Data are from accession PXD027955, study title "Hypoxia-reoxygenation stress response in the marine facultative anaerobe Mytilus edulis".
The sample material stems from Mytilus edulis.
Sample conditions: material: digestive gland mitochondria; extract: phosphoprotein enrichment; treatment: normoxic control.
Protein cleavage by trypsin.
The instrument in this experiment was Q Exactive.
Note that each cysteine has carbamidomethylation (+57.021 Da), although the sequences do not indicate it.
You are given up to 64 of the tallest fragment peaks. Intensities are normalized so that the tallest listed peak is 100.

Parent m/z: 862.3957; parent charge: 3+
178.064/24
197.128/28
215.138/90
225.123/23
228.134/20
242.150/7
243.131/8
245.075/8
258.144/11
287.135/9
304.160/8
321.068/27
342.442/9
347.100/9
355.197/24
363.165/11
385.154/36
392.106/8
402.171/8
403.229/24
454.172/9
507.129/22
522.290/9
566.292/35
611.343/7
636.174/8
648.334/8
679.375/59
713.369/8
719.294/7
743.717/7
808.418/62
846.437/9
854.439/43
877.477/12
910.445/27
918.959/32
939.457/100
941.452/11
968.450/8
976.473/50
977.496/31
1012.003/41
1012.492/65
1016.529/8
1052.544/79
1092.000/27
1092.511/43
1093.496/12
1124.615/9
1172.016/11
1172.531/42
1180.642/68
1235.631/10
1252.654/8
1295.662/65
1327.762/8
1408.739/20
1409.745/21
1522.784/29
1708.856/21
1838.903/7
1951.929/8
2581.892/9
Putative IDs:
* EICCADEGQNLDKLMELYVER, secure, 99%
Mods: only the fixed ones; Theoretical neutral mass: 2584.1608 Da; Precursor error: +1.7 ppm; Share of listed intensity explained: 71%; Precursor neutral mass: 2584.165 Da
Fragment matches:
215.138,a(2)
225.123,b(2)-H2O
228.134,int. NL
243.131,b(2)
245.075,int. DE
287.135,y(2)-NH3
304.160,y(2)
321.068,int. CC
347.100,int. CAD
385.154,b(3)-H2O
392.106,int. CCA
403.229,y(3)
507.129,int. CCAD
566.292,y(4)
648.334,y(10)²⁺
679.375,y(5)
808.418,y(6)
854.439,y(14)²⁺
910.445,y(15)-NH3²⁺
918.959,y(15)²⁺
939.457,y(7)
976.473,y(16)²⁺
1012.003,y(17)²⁺
1052.544,y(8)
1092.000,y(18)²⁺
1092.511,y(18)²⁺ iso1
1172.016,y(19)²⁺
1180.642,y(9)
1295.662,y(10)
1408.739,y(11)
1409.745,y(11) iso1
1522.784,y(12)
1951.929,y(16)